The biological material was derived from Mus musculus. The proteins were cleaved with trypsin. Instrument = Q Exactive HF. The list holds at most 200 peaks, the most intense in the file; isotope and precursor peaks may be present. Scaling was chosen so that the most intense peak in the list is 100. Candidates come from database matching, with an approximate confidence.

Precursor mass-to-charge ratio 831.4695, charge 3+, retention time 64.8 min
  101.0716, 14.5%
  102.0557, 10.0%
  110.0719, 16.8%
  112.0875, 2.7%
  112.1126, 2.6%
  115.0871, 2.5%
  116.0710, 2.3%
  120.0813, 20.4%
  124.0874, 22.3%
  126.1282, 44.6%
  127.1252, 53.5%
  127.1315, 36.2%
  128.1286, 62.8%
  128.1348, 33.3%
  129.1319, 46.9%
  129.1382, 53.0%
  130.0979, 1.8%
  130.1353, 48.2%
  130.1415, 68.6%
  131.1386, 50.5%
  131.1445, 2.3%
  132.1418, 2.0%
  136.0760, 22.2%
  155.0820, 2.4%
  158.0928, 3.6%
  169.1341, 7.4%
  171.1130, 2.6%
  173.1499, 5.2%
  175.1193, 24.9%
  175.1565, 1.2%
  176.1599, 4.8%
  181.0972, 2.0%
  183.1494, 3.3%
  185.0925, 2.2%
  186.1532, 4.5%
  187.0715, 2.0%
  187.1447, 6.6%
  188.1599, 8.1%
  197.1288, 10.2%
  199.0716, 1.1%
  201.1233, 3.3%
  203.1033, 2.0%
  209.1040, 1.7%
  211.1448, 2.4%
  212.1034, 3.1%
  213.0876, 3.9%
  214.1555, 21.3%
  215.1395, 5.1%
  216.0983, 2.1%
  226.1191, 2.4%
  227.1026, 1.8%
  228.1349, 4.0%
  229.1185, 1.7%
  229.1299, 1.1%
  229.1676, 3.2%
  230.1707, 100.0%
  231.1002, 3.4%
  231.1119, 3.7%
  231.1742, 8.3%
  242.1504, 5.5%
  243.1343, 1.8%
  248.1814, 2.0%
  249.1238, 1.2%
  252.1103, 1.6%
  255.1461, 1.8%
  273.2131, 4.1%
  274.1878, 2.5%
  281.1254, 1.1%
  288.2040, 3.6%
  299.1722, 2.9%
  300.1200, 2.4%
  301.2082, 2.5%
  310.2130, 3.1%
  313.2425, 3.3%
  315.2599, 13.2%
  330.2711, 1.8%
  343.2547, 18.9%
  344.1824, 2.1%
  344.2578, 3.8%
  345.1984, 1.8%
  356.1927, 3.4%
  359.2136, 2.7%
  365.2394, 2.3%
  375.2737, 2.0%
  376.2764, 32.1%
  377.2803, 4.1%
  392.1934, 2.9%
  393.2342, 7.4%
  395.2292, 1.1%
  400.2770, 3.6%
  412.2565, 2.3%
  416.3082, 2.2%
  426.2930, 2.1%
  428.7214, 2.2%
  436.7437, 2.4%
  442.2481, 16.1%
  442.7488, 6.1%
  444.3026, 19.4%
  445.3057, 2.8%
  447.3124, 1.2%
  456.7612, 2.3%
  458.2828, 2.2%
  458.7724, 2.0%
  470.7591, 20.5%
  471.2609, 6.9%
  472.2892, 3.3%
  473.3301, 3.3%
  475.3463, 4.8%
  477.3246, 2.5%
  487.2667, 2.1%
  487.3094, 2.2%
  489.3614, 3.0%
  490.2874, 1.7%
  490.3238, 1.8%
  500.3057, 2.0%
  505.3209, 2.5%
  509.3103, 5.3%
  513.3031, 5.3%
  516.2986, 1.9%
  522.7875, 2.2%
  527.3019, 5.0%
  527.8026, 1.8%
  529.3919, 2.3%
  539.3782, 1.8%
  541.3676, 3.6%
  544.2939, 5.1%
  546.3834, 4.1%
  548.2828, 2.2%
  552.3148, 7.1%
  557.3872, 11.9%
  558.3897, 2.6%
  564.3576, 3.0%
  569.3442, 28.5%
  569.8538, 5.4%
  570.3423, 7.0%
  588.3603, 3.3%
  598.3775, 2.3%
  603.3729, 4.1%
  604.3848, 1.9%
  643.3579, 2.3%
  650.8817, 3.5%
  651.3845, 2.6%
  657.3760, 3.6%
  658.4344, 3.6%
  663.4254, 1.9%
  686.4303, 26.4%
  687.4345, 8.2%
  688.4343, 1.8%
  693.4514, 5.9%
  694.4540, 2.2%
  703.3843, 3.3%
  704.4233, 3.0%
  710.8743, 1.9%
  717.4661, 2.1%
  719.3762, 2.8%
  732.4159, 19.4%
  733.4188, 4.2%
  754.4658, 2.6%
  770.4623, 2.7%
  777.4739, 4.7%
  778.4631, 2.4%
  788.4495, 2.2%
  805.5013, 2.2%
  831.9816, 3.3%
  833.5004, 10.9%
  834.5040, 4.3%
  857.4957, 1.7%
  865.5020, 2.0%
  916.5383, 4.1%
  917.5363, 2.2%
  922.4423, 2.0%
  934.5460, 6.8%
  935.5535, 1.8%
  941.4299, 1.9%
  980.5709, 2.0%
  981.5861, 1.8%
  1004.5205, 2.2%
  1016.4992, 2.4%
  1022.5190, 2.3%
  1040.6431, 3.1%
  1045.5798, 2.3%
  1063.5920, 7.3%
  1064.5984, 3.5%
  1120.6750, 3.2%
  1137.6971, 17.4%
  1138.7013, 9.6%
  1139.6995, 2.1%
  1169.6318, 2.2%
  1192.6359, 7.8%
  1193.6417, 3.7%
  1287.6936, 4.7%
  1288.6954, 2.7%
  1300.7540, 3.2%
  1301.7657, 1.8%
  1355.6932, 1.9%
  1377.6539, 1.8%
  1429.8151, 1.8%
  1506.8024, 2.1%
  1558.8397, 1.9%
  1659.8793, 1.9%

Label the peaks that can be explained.
175.12 is y1 +R | 274.19 is y2 +V | 472.29 is y4 +PT | 569.34 is y5 +P | 1040.64 is y7 +NK[+229.1629] | 1137.70 is y8 +P | 1300.75 is y9 +Y | 650.88 is y9 2+ | 1429.82 is y10 +E | 1558.84 is y11 +E | 1659.88 is y12 +T | 343.25 is b1 +[+229.1629]-L | 444.30 is b2 +T | 557.39 is b3 +I | 686.43 is b4 +E | 833.50 is b5 +F | 934.55 is b6 +T | 1063.59 is b7 +E | 1192.64 is b8 +E | 1355.69 is b9 +Y | 158.09 is y1-NH3 | 228.13 is y4-NH3 2+ | 552.31 is y5-NH3 | 1120.68 is y8-NH3 | 426.29 is b2-H2O | 539.38 is b3-H2O | 916.54 is b6-H2O | 1045.58 is b7-H2O | 315.26 is a1 | 416.31 is a2 | 529.39 is a3 | 658.43 is a4 | 805.50 is a5 | 344.18 is internal TIE | 395.23 is internal PPTV | 102.06 is immonium E | 112.09 is immonium R-NH3 | 120.08 is immonium F | 136.08 is immonium Y | 230.17 is whole tag | 126.13 is reporter ion | 127.13 is reporter ion | 127.13 is reporter ion | 128.13 is reporter ion | 128.13 is reporter ion | 129.13 is reporter ion | 129.14 is reporter ion | 130.14 is reporter ion | 130.14 is reporter ion | 131.14 is reporter ion | 131.14 is reporter ion | 132.14 is reporter ion M+1 | 231.17 is whole tag M+1 | 344.26 is b1 M+1 | 445.31 is b2 M+1 | 558.39 is b3 M+1 | 570.34 is y5 M+1 | 651.38 is y9 2+ M+1 | 687.43 is b4 M+1 | 688.43 is b4 M+2 | 834.50 is b5 M+1 | 917.54 is b6-H2O M+1 | 935.55 is b6 M+1 | 1064.60 is b7 M+1 | 1138.70 is y8 M+1 | 1139.70 is y8 M+2 | 1193.64 is b8 M+1 | 1301.77 is y9 M+1

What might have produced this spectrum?
- [+229.1629]-LTIEFTEEYPNK[+229.1629]PPTVR [0.99]

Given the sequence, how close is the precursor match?
Referenced to the computed m/z of 831.4649, the error is +5.6 ppm.

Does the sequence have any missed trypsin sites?
No.